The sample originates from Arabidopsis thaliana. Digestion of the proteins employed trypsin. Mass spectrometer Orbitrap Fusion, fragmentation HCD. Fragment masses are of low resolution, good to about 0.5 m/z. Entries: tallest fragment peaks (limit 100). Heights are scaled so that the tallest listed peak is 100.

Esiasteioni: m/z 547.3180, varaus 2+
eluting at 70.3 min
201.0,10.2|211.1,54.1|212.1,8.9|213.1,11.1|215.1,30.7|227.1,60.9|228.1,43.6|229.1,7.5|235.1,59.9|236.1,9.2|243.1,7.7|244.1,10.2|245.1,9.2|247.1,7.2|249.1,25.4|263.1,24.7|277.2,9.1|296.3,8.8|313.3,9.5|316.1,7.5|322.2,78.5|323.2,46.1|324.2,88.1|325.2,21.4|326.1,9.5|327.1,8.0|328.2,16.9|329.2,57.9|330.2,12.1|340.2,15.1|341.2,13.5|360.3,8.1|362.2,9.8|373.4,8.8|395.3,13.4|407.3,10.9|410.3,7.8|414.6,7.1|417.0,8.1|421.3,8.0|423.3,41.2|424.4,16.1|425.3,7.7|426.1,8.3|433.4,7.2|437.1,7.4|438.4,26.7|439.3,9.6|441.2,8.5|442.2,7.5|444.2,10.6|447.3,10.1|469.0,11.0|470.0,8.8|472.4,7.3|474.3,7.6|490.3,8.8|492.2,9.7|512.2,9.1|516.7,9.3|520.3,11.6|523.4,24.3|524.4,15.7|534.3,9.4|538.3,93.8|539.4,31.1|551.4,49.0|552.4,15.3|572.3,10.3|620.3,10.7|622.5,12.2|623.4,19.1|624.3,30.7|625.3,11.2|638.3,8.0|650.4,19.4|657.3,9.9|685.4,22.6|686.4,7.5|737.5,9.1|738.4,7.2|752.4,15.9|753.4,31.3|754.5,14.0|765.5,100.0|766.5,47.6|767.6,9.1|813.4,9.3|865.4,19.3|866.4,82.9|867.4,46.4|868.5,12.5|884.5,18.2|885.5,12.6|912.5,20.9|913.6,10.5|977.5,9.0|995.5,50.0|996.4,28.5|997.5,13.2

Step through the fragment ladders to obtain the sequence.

Converting the precursor at m/z 547.3180 (2+) to neutral mass gives 1092.621 Da.

Reading the y ions from the C-terminus, with water plus a proton (19.018) as the start:
y2 329.2: +310.2 = a gap that fits F + Y, or M(+15.99) + Y (order open)
y3 444.2: +115.0 = D
y 866.4: +422.2 = a gap, not read here
Step from the last y ion to MH+: 227.2 = a gap that fits A + R, or K/Q + V, or L/I + N (order open)

The b ladder begins at 1.007 (a proton) and is read from the N-terminus:
b 325.2: +324.2 = a gap, not read here
b 438.4: +113.2 = L/I
b 551.4: +113.0 = L/I
b 650.4: +99.0 = V
b 765.5: +115.1 = D
b 912.5: +147.0 = F
MH+ minus water minus the last b ion: 163.1 = Y

Across the two ladders, b 325.2 to the complement of y 866.4: 97.0 = P

These steps get as far as <227.2>PLLVDFY, leaving the gaps open. Leu and Ile weigh the same, so both are written L.

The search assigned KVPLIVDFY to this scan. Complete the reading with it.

227.2: KV, 227.163 by calculation
Peptide mass: 1092.622 Da (calculated).

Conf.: confident
Fragment matches: {"b7": 765.5, "precursor-H2O++": 538.3, "y7": 866.4, "y2": 329.2, "b5": 551.4, "b7 isotope": 766.5, "y7 isotope": 867.4, "b4": 438.4, "b3": 325.2, "b8": 912.5, "b6": 650.4, "b5 isotope": 552.4, "y3": 444.2, "b8 isotope": 913.6, "b4 isotope": 439.3, "b5-NH3": 534.3, "b4-NH3": 421.3, "y5-H2O": 638.3, "a4": 410.3}